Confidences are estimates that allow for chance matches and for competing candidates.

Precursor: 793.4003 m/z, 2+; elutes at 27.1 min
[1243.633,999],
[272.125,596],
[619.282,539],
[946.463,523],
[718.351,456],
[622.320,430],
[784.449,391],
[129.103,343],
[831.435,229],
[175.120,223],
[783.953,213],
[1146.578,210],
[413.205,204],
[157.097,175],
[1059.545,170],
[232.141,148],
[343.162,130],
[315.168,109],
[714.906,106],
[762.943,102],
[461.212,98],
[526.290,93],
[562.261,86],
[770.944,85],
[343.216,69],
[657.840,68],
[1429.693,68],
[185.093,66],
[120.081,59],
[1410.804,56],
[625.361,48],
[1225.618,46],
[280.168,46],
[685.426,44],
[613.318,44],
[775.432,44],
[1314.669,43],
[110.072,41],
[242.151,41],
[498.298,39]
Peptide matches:
1. GVDAPSIDIVGTGGDGR - near certain
Chemical formula: C65H108N20O26
Theoretical neutral mass: 1584.7744 Da
Mass error: +7.4 ppm
Bonds covered: 13 of 16
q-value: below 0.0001
Source protein: Anthranilate phosphoribosyltransferase (trpD, Q72EV1)
Position in protein: 72-88
Observed mass: 1584.786 Da
Peak annotations: 129.10: a2, 157.10: b2, 175.12: y1, 185.09: int. PS, 232.14: y2, 272.13: b3, 315.17: a4, 343.16: b4, 413.21: int. PSID, 461.21: y5, 526.29: int. PSIDI, 562.26: y6, 613.32: y13-H2O(2+), 619.28: y7, 622.32: y13(2+), 625.36: int. PSIDIV, 657.84: y14(2+), 718.35: y8, 831.44: y9, 946.46: y10, 1059.55: y11, 1146.58: y12, 1225.62: y13-H2O, 1243.63: y13, 1314.67: y14, 1429.69: y15

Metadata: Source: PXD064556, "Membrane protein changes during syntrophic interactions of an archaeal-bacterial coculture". The study covers Nitratidesulfovibrio vulgaris str. Hildenborough and Methanococcus maripaludis S2. The sample: material: whole cells; medium: CCMA medium, anaerobic, 37 °C; time: stationary phase. Enzyme used for proteolysis: trypsin. The instrument in this experiment was Orbitrap Exploris 480; ions were fragmented by HCD.